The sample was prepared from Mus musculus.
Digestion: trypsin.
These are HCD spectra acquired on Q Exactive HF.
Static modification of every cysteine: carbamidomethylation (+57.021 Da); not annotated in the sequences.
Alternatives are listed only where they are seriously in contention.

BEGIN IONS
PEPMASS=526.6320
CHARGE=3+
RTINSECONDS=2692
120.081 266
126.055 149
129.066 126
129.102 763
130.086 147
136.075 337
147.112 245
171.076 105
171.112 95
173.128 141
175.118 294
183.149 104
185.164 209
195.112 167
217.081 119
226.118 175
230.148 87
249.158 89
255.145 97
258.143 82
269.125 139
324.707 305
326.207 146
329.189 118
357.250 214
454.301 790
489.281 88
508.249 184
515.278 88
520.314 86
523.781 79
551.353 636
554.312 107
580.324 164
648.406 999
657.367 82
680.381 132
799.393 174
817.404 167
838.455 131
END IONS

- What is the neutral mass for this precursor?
  With 1.00728 as the proton mass, (m/z − 1.00728) × 3 = 1576.874 Da.

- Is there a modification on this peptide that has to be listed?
  Yes, it has deamidation on N3.

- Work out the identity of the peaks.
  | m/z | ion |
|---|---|
| 147.112 | y1 |
| 357.250 | y3 |
| 454.301 | y4 |
| 551.353 | y5 |
| 648.406 | y6 |
| 324.707 | y6^2 |
| 230.148 | b2 |
| 515.278 | b5 |
| 258.143 | b5^2 |
| 817.404 | b9 |
| 129.102 | y1-H2O |
| 130.086 | y1-NH3 |
| 799.393 | b9-H2O |
| 129.066 | int. AG |
| 171.112 | int. GI |
| 195.112 | int. PP |

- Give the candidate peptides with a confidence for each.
  1) TKN[Deamidated]GIAGSSLPPPPIK	95%